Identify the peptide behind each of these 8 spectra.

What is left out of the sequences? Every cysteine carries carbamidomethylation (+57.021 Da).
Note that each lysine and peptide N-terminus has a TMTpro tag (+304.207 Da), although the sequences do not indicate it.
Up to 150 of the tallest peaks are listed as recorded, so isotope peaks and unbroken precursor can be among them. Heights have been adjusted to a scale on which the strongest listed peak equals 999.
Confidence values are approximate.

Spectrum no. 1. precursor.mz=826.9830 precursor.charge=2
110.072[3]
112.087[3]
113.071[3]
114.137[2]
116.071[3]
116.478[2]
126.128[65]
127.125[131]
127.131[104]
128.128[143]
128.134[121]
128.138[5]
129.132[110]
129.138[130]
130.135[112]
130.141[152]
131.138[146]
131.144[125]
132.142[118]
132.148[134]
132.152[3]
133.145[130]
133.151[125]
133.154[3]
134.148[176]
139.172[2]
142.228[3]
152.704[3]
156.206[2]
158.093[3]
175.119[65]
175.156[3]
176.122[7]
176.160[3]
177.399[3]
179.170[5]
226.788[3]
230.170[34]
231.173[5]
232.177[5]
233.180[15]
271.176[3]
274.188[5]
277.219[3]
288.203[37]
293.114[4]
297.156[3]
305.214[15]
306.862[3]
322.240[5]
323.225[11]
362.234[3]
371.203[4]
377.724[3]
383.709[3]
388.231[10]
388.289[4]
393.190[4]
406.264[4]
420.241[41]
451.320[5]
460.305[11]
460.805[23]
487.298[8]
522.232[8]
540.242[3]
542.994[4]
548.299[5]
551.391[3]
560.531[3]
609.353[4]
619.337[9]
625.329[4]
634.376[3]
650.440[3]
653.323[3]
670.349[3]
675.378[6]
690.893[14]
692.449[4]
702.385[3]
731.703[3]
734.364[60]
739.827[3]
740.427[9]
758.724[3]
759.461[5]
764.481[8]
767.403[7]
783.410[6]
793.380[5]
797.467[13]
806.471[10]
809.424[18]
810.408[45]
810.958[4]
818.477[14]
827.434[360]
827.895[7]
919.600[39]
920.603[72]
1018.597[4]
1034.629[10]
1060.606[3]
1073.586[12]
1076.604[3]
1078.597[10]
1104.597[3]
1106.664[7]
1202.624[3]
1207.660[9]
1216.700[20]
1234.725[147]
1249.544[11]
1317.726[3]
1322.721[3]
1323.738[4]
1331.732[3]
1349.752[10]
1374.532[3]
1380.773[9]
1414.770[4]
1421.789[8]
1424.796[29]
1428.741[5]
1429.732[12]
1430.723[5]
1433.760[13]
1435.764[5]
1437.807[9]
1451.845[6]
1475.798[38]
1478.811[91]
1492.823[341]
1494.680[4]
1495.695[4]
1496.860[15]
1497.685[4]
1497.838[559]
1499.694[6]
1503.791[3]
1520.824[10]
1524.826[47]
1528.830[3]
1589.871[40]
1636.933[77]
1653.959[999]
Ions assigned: 112.087 (imm. R-NH3), 126.128 (tag reporter), 127.125 (tag reporter), 127.131 (tag reporter), 128.128 (tag reporter), 128.134 (tag reporter), 128.138 (tag reporter), 129.132 (tag reporter), 129.138 (tag reporter), 130.135 (tag reporter), 130.141 (tag reporter), 131.138 (tag reporter), 131.144 (tag reporter), 132.142 (tag reporter), 132.148 (tag reporter), 132.152 (tag reporter), 133.145 (tag reporter), 133.151 (tag reporter), 133.154 (tag reporter), 134.148 (tag reporter), 158.093 (y1-NH3), 175.119 (y1), 176.122 (y1 isotope), 274.188 (y2), 305.214 (tag ion), 371.203 (y3-NH3), 388.231 (y3), 420.241 (b1), 460.305 (y5^2), 487.298 (y4), 548.299 (b2), 619.337 (b3), 734.364 (b4), 818.477 (precursor-NH3^2), 919.600 (y5), 1034.629 (y6), 1216.700 (y8-NH3)
Peptide: DQADKVNVR
Posterior probability: 90%
Order taken from the database: none

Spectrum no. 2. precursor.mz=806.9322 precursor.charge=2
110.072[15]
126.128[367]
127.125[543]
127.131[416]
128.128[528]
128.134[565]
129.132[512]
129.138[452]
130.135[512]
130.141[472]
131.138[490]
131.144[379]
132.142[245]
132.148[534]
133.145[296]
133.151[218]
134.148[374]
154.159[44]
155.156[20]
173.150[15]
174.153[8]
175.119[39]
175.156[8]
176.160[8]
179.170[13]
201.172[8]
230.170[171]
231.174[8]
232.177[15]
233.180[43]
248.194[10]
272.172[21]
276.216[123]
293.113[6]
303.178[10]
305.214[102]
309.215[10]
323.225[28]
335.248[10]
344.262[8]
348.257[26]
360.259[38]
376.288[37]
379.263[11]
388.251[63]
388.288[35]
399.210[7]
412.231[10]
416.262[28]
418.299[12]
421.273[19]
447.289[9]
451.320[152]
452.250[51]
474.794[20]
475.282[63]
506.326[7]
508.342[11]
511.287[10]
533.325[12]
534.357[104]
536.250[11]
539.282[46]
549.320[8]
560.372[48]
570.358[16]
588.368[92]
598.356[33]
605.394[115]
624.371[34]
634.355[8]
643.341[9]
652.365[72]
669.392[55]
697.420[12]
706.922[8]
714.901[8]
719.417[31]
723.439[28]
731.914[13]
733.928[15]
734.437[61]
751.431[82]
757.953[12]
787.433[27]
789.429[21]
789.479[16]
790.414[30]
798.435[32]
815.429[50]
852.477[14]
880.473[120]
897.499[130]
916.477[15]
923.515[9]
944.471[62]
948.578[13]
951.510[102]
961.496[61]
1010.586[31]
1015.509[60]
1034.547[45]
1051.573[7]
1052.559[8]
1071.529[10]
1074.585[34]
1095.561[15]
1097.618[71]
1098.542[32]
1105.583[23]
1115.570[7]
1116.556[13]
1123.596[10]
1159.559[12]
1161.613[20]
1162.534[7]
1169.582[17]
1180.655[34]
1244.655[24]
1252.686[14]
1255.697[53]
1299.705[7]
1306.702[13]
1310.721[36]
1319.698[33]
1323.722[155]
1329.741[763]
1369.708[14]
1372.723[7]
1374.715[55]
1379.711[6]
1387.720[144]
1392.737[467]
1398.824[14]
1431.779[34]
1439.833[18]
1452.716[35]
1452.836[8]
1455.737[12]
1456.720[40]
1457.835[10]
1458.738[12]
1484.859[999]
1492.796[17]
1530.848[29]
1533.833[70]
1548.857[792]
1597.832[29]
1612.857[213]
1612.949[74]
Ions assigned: 126.128 (tag reporter), 127.125 (tag reporter), 127.131 (tag reporter), 128.128 (tag reporter), 128.134 (tag reporter), 129.132 (tag reporter), 129.138 (tag reporter), 130.135 (tag reporter), 130.141 (tag reporter), 131.138 (tag reporter), 131.144 (tag reporter), 132.142 (tag reporter), 132.148 (tag reporter), 133.145 (tag reporter), 133.151 (tag reporter), 134.148 (tag reporter), 305.214 (tag ion), 451.320 (y1), 452.250 (b1), 475.282 (b2-CH4SO), 511.287 (a2), 534.357 (y2-CH4SO), 539.282 (b2), 588.368 (b3-CH4SO), 598.356 (y2), 605.394 (y3-CH4SO), 624.371 (a3), 634.355 (b3-H2O), 652.365 (b3), 669.392 (y3), 734.437 (y4-CH4SO), 751.431 (b4-CH4SO), 787.433 (a4), 798.435 (y4), 815.429 (b4), 880.473 (b5-CH4SO), 897.499 (y5-CH4SO), 916.477 (a5), 944.471 (b5), 951.510 (b6-CH4SO), 961.496 (y5), 1010.586 (y6-CH4SO), 1015.509 (b6), 1074.585 (y6), 1097.618 (y7-CH4SO), 1098.542 (b7-CH4SO), 1161.613 (y7), 1162.534 (b7), 1612.857 (precursor)
Peptide: M[Oxidation]SIYEAM[Oxidation]K
Posterior probability: 90%
Order taken from the database: none

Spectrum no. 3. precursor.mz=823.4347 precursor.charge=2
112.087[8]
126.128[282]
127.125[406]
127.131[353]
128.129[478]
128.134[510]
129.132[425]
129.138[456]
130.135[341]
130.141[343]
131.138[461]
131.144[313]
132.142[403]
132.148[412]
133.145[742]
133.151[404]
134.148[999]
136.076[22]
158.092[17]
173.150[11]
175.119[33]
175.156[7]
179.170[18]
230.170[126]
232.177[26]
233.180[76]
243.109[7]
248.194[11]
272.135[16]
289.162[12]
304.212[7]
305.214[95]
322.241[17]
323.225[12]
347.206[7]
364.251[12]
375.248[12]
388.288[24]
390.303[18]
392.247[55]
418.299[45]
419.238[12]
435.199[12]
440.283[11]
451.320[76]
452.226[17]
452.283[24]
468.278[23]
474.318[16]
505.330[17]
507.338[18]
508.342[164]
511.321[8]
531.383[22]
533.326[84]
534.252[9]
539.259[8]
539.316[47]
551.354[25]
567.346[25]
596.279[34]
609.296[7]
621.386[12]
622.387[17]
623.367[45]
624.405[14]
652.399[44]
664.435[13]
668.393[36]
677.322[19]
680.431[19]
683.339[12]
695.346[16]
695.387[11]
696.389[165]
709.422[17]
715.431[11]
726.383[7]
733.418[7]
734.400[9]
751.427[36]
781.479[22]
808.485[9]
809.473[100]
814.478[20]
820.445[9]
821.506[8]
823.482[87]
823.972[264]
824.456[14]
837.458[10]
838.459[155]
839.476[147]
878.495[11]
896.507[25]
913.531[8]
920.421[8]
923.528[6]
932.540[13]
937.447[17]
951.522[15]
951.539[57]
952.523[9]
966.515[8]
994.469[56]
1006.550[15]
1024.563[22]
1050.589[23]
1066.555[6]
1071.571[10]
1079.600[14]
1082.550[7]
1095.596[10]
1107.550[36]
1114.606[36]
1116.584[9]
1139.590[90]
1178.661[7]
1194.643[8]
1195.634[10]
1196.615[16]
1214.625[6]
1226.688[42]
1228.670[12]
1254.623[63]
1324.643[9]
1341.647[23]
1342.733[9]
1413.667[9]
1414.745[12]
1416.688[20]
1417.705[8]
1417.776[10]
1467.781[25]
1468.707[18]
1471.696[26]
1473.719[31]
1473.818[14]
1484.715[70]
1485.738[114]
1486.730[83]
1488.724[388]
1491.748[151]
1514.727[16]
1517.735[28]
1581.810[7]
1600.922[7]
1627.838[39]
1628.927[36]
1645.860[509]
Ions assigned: 112.087 (imm. R-NH3), 126.128 (tag reporter), 127.125 (tag reporter), 127.131 (tag reporter), 128.129 (tag reporter), 128.134 (tag reporter), 129.132 (tag reporter), 129.138 (tag reporter), 130.135 (tag reporter), 130.141 (tag reporter), 131.138 (tag reporter), 131.144 (tag reporter), 132.142 (tag reporter), 132.148 (tag reporter), 133.145 (tag reporter), 133.151 (tag reporter), 134.148 (tag reporter), 136.076 (imm. Y), 158.092 (y1-NH3), 175.119 (y1), 272.135 (y3-NH3), 289.162 (y3), 305.214 (tag ion), 364.251 (a1), 392.247 (b1), 435.199 (y4-NH3), 452.226 (y4), 511.321 (a2), 539.259 (y5), 539.316 (b2), 596.279 (y6), 624.405 (a3), 652.399 (b3), 695.346 (y7), 709.422 (b4), 920.421 (y9-NH3), 923.528 (a6), 937.447 (y9), 951.522 (b6), 952.523 (b6 isotope), 994.469 (y10), 1050.589 (b7), 1107.550 (y11), 1194.643 (b9), 1254.623 (y12), 1645.860 (precursor)
Peptide: SFLGNQVGSYGGR
Posterior probability: 90%
Order taken from the database: N5-Q6

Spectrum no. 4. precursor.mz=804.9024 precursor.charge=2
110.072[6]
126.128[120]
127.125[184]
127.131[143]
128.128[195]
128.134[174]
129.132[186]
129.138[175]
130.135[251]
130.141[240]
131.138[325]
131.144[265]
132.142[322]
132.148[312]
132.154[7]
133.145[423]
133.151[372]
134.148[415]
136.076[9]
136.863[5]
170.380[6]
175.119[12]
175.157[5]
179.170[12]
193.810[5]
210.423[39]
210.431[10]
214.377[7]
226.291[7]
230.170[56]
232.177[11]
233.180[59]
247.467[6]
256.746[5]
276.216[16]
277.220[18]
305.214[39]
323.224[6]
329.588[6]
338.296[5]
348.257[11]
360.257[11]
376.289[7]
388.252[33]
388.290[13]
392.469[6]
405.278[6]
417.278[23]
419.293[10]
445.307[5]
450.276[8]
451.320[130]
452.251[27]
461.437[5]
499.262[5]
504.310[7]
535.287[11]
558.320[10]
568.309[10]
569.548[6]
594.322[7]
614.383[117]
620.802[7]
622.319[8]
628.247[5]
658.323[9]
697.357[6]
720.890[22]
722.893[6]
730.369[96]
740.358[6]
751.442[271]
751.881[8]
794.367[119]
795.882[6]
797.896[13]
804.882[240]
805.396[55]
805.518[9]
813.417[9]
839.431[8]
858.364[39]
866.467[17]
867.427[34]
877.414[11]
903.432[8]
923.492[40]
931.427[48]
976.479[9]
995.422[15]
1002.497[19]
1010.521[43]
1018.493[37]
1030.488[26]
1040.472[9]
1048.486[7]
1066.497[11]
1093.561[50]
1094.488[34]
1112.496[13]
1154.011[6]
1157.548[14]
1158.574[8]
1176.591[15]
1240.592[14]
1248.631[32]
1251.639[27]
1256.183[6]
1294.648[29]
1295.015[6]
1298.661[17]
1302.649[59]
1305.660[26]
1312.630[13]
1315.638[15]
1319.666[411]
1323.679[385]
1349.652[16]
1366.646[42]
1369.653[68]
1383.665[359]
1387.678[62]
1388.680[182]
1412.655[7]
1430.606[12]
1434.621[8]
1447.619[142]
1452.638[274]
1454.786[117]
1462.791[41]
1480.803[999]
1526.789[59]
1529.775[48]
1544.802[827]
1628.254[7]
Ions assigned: 110.072 (imm. H), 126.128 (tag reporter), 127.125 (tag reporter), 127.131 (tag reporter), 128.128 (tag reporter), 128.134 (tag reporter), 129.132 (tag reporter), 129.138 (tag reporter), 130.135 (tag reporter), 130.141 (tag reporter), 131.138 (tag reporter), 131.144 (tag reporter), 132.142 (tag reporter), 132.148 (tag reporter), 132.154 (tag reporter), 133.145 (tag reporter), 133.151 (tag reporter), 134.148 (tag reporter), 136.076 (imm. Y), 305.214 (tag ion), 451.320 (y1), 452.251 (b1), 535.287 (b2-CH4SO), 614.383 (y2), 622.319 (b3-CH4SO), 658.323 (a3), 751.442 (y3), 794.367 (b5-CH4SO), 858.364 (b5), 866.467 (y4), 923.492 (y5), 931.427 (b6-CH4SO), 995.422 (b6), 1010.521 (y6), 1093.561 (y7-CH4SO), 1094.488 (b7-CH4SO), 1157.548 (y7)
Peptide: M[Oxidation]M[Oxidation]SGDHYK
Posterior probability: 90%
Order taken from the database: none

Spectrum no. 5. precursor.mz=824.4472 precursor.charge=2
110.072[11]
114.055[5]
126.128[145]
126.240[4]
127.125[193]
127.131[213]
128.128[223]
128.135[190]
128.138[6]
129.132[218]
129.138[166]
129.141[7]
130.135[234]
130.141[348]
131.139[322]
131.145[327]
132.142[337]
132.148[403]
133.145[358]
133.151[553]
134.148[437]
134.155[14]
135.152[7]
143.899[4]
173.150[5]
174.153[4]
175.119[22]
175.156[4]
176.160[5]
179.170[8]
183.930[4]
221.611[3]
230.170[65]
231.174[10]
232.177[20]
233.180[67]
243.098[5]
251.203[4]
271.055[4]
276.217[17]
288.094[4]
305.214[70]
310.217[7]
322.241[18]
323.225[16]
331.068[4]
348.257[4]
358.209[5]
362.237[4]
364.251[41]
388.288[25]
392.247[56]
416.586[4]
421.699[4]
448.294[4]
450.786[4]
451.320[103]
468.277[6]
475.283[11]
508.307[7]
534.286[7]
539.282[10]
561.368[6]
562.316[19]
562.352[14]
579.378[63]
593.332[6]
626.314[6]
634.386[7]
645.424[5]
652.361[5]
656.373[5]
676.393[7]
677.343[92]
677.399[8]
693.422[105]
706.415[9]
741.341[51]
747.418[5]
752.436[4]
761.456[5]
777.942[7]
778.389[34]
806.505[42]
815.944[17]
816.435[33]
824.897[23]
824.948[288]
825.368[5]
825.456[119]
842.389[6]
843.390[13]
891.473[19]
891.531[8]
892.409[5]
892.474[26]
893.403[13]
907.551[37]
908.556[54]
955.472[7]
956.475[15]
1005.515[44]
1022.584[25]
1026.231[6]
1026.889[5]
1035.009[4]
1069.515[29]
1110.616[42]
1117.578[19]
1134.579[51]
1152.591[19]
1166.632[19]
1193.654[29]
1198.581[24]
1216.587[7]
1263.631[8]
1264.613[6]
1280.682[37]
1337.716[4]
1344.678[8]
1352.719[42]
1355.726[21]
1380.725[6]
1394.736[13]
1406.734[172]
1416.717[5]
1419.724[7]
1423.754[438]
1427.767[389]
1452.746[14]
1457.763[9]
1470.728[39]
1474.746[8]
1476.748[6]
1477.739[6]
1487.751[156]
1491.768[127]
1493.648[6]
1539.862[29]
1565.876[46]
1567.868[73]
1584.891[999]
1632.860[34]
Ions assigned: 126.128 (tag reporter), 127.125 (tag reporter), 127.131 (tag reporter), 128.128 (tag reporter), 128.135 (tag reporter), 128.138 (tag reporter), 129.132 (tag reporter), 129.138 (tag reporter), 129.141 (tag reporter), 130.135 (tag reporter), 130.141 (tag reporter), 131.139 (tag reporter), 131.145 (tag reporter), 132.142 (tag reporter), 132.148 (tag reporter), 133.145 (tag reporter), 133.151 (tag reporter), 134.148 (tag reporter), 134.155 (tag reporter), 135.152 (tag reporter), 305.214 (tag ion), 364.251 (a1), 392.247 (b1), 451.320 (y1), 475.283 (b2-CH4SO), 539.282 (b2), 561.368 (y2-H2O), 562.316 (b3-CH4SO), 562.352 (y2-NH3), 579.378 (y2), 626.314 (b3), 676.393 (y3-NH3), 677.343 (b4-CH4SO), 693.422 (y3), 741.341 (b4), 778.389 (b5-CH4SO), 806.505 (y4), 842.389 (b5), 891.473 (b6-CH4SO), 907.551 (y5), 955.472 (b6), 1005.515 (b7-CH4SO), 1022.584 (y6), 1069.515 (b7)
Peptide: SM[Oxidation]SDTLNQK
Posterior probability: 90%
Order taken from the database: none

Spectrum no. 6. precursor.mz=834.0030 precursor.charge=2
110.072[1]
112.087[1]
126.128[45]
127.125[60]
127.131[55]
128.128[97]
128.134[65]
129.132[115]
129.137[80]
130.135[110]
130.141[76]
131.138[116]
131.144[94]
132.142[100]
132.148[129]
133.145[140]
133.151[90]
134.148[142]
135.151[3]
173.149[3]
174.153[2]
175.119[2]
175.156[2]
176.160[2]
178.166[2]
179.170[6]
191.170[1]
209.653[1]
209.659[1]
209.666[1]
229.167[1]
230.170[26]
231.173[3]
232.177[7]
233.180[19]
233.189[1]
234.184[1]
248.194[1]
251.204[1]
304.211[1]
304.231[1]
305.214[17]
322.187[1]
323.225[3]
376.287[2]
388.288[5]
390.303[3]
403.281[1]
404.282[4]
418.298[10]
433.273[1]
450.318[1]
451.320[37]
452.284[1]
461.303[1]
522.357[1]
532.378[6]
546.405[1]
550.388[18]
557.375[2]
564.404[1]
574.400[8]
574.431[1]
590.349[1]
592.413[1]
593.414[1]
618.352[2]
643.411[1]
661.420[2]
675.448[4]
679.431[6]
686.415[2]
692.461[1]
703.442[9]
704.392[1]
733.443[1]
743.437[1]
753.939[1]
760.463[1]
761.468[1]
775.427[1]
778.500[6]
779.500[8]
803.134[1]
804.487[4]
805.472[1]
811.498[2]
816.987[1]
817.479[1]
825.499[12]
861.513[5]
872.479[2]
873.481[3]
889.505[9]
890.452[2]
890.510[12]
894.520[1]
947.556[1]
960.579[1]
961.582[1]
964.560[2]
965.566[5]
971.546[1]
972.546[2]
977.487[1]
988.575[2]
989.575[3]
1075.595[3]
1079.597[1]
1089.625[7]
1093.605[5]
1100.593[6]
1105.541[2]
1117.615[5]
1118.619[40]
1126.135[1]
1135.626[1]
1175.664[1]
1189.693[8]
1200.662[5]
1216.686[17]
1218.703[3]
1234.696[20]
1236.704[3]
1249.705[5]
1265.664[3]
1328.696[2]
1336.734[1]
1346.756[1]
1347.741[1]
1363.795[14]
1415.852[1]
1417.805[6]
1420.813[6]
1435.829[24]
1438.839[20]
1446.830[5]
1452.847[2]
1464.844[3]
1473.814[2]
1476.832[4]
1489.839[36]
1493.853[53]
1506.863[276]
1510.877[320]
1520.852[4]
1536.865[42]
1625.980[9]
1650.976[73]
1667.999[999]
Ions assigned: 112.087 (imm. R-NH3), 126.128 (tag reporter), 127.125 (tag reporter), 127.131 (tag reporter), 128.128 (tag reporter), 128.134 (tag reporter), 129.132 (tag reporter), 129.137 (tag reporter), 130.135 (tag reporter), 130.141 (tag reporter), 131.138 (tag reporter), 131.144 (tag reporter), 132.142 (tag reporter), 132.148 (tag reporter), 133.145 (tag reporter), 133.151 (tag reporter), 134.148 (tag reporter), 135.151 (tag reporter), 305.214 (tag ion), 390.303 (a1), 418.298 (b1), 451.320 (y1), 532.378 (y2-H2O), 546.405 (a2), 550.388 (y2), 557.375 (b2-NH3), 574.400 (b2), 661.420 (y3-H2O), 675.448 (a3), 679.431 (y3), 686.415 (b3-NH3), 703.442 (b3), 743.437 (b4-NH3), 760.463 (b4), 761.468 (y4-NH3), 778.500 (y4), 825.499 (precursor-NH3^2), 861.513 (a5), 872.479 (b5-NH3), 889.505 (b5), 890.510 (y5-NH3), 960.579 (a6), 961.582 (a6 isotope), 964.560 (y6), 971.546 (b6-NH3), 988.575 (b6), 1075.595 (y7-H2O), 1089.625 (a7), 1093.605 (y7), 1100.593 (b7-NH3), 1117.615 (b7), 1216.686 (b8), 1249.705 (y8)
Peptide: IREGEVEVK
Posterior probability: 90%
Order taken from the database: none

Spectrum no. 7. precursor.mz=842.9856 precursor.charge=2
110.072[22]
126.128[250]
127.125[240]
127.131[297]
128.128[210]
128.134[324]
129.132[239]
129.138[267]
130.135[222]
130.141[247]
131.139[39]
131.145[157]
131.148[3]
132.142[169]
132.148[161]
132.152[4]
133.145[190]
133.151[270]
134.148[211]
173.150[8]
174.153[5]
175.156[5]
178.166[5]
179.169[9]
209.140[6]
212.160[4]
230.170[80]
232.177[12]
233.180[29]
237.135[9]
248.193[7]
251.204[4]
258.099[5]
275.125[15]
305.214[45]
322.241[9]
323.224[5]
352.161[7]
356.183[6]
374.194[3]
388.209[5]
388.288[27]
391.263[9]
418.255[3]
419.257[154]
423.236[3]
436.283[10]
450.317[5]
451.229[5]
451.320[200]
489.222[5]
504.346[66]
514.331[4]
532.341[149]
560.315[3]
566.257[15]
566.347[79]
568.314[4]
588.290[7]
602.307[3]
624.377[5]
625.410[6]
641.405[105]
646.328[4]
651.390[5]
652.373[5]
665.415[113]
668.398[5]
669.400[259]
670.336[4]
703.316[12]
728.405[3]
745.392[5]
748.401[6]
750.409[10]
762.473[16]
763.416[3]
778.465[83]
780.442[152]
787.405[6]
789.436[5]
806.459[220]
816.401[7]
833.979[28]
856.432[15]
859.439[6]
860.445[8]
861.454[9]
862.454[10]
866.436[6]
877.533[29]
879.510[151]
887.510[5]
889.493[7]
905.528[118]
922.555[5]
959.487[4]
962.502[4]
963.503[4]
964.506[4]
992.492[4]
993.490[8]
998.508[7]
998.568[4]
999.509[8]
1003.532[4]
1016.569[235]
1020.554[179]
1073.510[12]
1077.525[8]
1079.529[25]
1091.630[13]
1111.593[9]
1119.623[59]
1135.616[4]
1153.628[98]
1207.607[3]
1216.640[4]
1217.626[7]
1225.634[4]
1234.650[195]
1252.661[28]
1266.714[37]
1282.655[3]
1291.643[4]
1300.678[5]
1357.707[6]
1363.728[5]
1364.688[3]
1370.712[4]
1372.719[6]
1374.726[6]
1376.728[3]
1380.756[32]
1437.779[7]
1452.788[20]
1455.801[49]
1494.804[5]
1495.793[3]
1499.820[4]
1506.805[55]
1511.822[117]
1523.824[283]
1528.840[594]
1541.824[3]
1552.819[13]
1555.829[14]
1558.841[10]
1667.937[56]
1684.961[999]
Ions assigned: 110.072 (imm. H), 126.128 (tag reporter), 127.125 (tag reporter), 127.131 (tag reporter), 128.128 (tag reporter), 128.134 (tag reporter), 129.132 (tag reporter), 129.138 (tag reporter), 130.135 (tag reporter), 130.141 (tag reporter), 131.139 (tag reporter), 131.145 (tag reporter), 131.148 (tag reporter), 132.142 (tag reporter), 132.148 (tag reporter), 132.152 (tag reporter), 133.145 (tag reporter), 133.151 (tag reporter), 134.148 (tag reporter), 209.140 (HV-CO internal), 237.135 (HV internal), 275.125 (HH internal), 305.214 (tag ion), 352.161 (HVD internal), 374.194 (HHV internal), 388.209 (LHH internal), 391.263 (a1), 419.257 (b1), 451.229 (HVDV internal), 451.320 (y1), 489.222 (HHVD internal), 504.346 (a2), 514.331 (b2-H2O), 532.341 (b2), 560.315 (b7^2), 566.347 (y2), 568.314 (y7-H2O^2), 641.405 (a3), 651.390 (b3-H2O), 652.373 (b3-NH3), 665.415 (y3), 669.400 (b3), 763.416 (y4-NH3), 778.465 (a4), 780.442 (y4), 789.436 (b4-NH3), 806.459 (b4), 833.979 (precursor-H2O^2), 877.533 (a5), 879.510 (y5), 887.510 (b5-H2O), 905.528 (b5), 998.568 (y6-H2O), 1003.532 (b6-NH3), 1016.569 (y6), 1020.554 (b6), 1091.630 (a7), 1119.623 (b7), 1135.616 (y7-H2O), 1153.628 (y7), 1216.640 (b8-H2O), 1217.626 (b8-NH3), 1234.650 (b8), 1266.714 (y8), 1684.961 (precursor)
Peptide: NLHHVDVDK
Posterior probability: 99%
Order taken from the database: none

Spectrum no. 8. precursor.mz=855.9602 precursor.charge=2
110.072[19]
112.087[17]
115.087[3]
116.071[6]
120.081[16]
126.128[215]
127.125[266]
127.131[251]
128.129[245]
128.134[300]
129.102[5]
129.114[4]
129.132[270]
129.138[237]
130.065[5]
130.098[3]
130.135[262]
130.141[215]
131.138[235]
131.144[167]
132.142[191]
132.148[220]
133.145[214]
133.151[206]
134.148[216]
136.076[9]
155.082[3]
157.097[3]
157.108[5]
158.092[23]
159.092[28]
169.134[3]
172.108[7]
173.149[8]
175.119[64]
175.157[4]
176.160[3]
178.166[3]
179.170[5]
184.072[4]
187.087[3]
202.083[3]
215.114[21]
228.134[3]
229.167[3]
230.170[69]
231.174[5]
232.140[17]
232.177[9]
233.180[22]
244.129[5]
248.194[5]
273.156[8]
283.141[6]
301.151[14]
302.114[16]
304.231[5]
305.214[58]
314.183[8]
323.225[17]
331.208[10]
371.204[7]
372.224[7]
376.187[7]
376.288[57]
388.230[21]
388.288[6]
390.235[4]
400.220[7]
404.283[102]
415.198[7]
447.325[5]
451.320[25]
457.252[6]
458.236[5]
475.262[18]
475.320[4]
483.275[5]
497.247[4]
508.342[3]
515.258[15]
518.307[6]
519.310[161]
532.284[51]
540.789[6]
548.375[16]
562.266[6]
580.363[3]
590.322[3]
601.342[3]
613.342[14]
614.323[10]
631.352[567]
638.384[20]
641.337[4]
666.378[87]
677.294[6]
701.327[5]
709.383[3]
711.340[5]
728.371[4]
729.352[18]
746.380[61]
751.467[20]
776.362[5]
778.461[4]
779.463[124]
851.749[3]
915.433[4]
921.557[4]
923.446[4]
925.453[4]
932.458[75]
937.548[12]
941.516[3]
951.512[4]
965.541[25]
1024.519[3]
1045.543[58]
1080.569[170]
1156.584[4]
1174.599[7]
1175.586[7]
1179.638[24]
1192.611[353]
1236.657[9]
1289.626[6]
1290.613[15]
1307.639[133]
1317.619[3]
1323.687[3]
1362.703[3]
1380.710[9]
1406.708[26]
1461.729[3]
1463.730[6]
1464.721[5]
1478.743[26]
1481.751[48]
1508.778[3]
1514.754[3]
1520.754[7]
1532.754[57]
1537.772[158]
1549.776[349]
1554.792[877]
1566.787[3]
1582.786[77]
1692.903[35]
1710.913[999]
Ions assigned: 112.087 (imm. R-NH3), 120.081 (imm. F), 126.128 (tag reporter), 127.125 (tag reporter), 127.131 (tag reporter), 128.129 (tag reporter), 128.134 (tag reporter), 129.102 (VG-CO internal), 129.114 (imm. R), 129.132 (tag reporter), 129.138 (tag reporter), 130.135 (tag reporter), 130.141 (tag reporter), 131.138 (tag reporter), 131.144 (tag reporter), 132.142 (tag reporter), 132.148 (tag reporter), 133.145 (tag reporter), 133.151 (tag reporter), 134.148 (tag reporter), 157.097 (VG internal), 157.108 (y1-H2O), 158.092 (y1-NH3), 159.092 (imm. W), 175.119 (y1), 184.072 (GSG-H2O internal), 202.083 (GSG internal), 215.114 (y2-NH3), 232.140 (y2), 244.129 (VGS internal), 301.151 (VGSG internal), 302.114 (WD internal), 305.214 (tag ion), 314.183 (y3-NH3), 331.208 (y3), 371.204 (y4-NH3), 376.187 (DFL internal), 376.288 (a1), 388.230 (y4), 404.283 (b1), 415.198 (LWD internal), 457.252 (y5-H2O), 458.236 (y5-NH3), 475.262 (y5), 515.258 (y6-NH3), 519.310 (b2), 532.284 (y6), 562.266 (DFLW internal), 613.342 (y7-H2O), 614.323 (y7-NH3), 631.352 (y7), 638.384 (a3), 666.378 (b3), 728.371 (y8-H2O), 729.352 (y8-NH3), 746.380 (y8), 751.467 (a4), 779.463 (b4), 915.433 (y9-NH3), 932.458 (y9), 937.548 (a5), 965.541 (b5), 1045.543 (y10), 1080.569 (b6), 1174.599 (y11-H2O), 1175.586 (y11-NH3), 1179.638 (b7), 1192.611 (y11), 1236.657 (b8), 1289.626 (y12-H2O), 1290.613 (y12-NH3), 1307.639 (y12), 1323.687 (b9), 1362.703 (b10-H2O), 1380.710 (b10), 1710.913 (precursor)
Peptide: VDFLWDVGSGVGR
Posterior probability: 99%
Order taken from the database: none

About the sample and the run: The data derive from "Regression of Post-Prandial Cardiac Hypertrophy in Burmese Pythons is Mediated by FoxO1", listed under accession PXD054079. The sample was obtained from Python bivittatus. The protease here was trypsin. Recorded on Q Exactive HF-X. Peaks come from MaxQuant's processed lists, in which most multiply charged fragments are given as 1+.